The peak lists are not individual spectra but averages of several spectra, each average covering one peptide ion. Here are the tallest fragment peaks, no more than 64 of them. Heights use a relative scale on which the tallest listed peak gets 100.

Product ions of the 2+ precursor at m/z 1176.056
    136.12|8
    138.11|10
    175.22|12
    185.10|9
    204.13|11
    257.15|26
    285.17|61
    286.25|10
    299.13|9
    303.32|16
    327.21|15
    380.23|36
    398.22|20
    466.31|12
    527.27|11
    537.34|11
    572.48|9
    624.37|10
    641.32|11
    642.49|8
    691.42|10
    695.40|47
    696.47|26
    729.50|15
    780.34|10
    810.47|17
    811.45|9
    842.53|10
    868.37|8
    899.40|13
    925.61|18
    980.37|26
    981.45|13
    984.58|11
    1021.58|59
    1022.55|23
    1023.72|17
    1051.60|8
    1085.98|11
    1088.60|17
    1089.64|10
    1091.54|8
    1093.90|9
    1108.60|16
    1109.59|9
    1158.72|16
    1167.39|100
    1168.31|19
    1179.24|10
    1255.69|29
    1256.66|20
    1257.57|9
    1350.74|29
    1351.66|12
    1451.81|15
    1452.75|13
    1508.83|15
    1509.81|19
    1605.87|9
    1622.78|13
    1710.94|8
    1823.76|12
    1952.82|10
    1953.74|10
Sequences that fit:
1. HFIENSNGPVFQ(+0.98)GLDASAGSFR	strong
2. HFIENSN(+0.98)GPVFQGLDASAGSFR	very weak
The site of the modification is ambiguous.
Monoisotopic mass: 2350.0978 Da; Explained intensity: 48%; Stretches of unproven order: H1-F2, S6-N7, P9-V10, Q12-L14, A16-S17, G19-F21
Annotation under the best match: 175.22 is y_1, 466.31 is y_4, 537.34 is y_5, 695.40 is y_7, 810.47 is y_8, 1109.59 is y_11, 1256.66 is y_12, 1452.75 is y_14, 1509.81 is y_15, 1710.94 is y_17, 285.17 is b_2, 398.22 is b_3, 527.27 is b_4, 641.32 is b_5, 842.53 is b_7, 899.40 is b_8, 1091.54 is y_11-H2O, 1605.87 is y_16-H2O, 380.23 is b_3-H2O, 257.15 is a_2, 624.37 is y_6 or b_5-NH3, 1167.39 is precursor-H2O^2+, 696.47 is y_7 isotope, 811.45 is y_8 isotope, 1257.57 is y_12 isotope

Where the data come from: Source organism: Zea mays. Fragmentation by HCD. The fragment scans are low resolution (about ±0.5 m/z).